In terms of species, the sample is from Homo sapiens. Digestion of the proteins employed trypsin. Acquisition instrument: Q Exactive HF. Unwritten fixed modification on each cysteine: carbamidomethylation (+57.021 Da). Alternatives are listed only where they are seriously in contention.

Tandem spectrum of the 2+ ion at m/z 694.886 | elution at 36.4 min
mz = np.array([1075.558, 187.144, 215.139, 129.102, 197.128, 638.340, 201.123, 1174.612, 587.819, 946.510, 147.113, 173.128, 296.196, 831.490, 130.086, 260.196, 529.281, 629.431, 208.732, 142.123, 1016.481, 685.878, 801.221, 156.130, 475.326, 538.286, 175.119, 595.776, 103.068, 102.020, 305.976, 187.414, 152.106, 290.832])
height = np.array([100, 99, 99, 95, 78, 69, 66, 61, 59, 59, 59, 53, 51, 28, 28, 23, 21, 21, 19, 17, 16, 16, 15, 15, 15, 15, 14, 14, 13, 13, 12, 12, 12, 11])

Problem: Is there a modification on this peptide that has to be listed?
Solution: No modification to report.

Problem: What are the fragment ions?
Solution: y1 +K = 147.113; y2 +L = 260.196; y5 +KQL = 629.431; y7 +SD = 831.490; y8 +D = 946.510; y9 +E = 1075.558; y9++ = 538.286; y10 +V = 1174.612; y10++ = 587.819; y11++ +T = 638.340; b2 +IT = 215.139; b9 = 1016.481; y1-H2O = 129.102; y1-NH3 = 130.086; y9-H2O++ = 529.281; b2-H2O = 197.128; b3-H2O = 296.196; a2 = 187.144; precursor-H2O++ = 685.878; TV-CO internal = 173.128; TV internal = 201.123

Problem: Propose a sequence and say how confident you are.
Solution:
* ITVEDSDKQLLK (confident, 99%)

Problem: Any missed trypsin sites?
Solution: Yes, 1; the enzyme did not cut after K8.